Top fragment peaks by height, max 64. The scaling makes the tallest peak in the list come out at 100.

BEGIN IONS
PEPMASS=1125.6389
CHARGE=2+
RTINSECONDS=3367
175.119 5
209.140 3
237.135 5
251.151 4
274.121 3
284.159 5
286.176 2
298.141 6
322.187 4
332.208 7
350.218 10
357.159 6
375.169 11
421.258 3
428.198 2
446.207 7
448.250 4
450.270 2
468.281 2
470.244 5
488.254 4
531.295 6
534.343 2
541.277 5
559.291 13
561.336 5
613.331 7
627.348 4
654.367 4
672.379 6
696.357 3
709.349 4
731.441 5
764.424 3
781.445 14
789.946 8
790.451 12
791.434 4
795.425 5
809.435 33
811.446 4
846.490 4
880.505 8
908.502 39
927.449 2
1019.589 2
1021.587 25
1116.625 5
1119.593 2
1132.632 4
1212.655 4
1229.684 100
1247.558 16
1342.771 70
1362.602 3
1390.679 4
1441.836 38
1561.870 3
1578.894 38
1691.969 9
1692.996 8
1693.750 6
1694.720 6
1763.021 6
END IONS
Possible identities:
1. LC(cam)TLALHVLPNSSIGILATTR, 99%
Mods: carbamidomethylation on C2
Molecular formula: C99H172N28O29S
Monoisotopic mass: 2249.2566 Da
Intensity explained: 83%
Backbone bonds with an ion: 13 of 20
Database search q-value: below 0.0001
Protein match: Nucleolar complex protein 3 homolog (NOC3L, Q8WTT2)
Protein positions: 630-650
Protein's organism: Homo sapiens
Order not fixed by the main ion series: L1-C2, N11-I14, G15-I16, A18-T20
Identified fragments: y1 at 175.12; y4 at 448.25; y5 at 561.34; y7 at 731.44; y11 at 1132.63; y12 at 1229.68; y13 at 1342.77; y14 at 1441.84; y15 at 1578.89; y15++ at 789.95; y16 at 1691.97; y16++ at 846.49; y17 at 1763.02; b2 at 274.12; b3 at 375.17; b4 at 488.25; b5 at 559.29; b6 at 672.38; b7 at 809.44; b8 at 908.50; b9 at 1021.59; y12-NH3 at 1212.66; y15-NH3 at 1561.87; y15-NH3++ at 781.45; b3-H2O at 357.16; b4-H2O at 470.24; b5-H2O at 541.28; b6-H2O at 654.37; a5 at 531.30; a8 at 880.51; prec-H2O++ at 1116.63; internal HV-CO at 209.14; internal HV at 237.14; internal LH at 251.15; internal TLA at 286.18; internal ALH at 322.19; internal LHV at 350.22; internal ALHV at 421.26; internal C(cam)TLA at 446.21; y15++ isotope at 790.45

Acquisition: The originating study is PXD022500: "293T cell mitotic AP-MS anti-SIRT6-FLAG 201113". The biological source of the sample is Homo sapiens. Conditions of this sample: strain: HEK293T; material: cells; treatment: paclitaxel (mitotic arrest); time: mitosis; medium: DMEM with 10% fetal bovine serum; extract: anti-FLAG immunoprecipitation, in-gel digest. Proteolysis was carried out with trypsin. Mass spectrometer: Q Exactive HF. Fragmentation method: HCD.